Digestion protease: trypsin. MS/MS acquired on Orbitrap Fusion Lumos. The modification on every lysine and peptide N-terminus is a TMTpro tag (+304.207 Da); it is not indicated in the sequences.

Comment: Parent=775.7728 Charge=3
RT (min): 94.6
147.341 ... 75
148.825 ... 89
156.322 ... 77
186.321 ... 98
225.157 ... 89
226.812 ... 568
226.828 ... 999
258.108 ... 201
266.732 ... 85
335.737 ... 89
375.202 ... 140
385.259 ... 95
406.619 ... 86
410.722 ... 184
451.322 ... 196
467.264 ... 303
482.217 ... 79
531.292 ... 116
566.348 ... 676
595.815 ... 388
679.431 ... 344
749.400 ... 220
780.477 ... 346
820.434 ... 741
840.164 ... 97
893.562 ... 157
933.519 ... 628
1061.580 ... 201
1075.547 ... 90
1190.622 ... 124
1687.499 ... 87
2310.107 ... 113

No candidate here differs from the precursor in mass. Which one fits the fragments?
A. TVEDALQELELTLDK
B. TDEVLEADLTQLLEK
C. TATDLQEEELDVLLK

Candidate A: TVEDALQELELTLDK. Count of matched b and y ions: 10 for A, 2 for B and 1 for C.

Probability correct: 0.99
Assigned peaks:
258.108	internal QE
451.322	y1
566.348	y2
679.431	y3
749.400	b4
780.477	y4
820.434	b5
893.562	y5
933.519	b6
1061.580	b7
1190.622	b8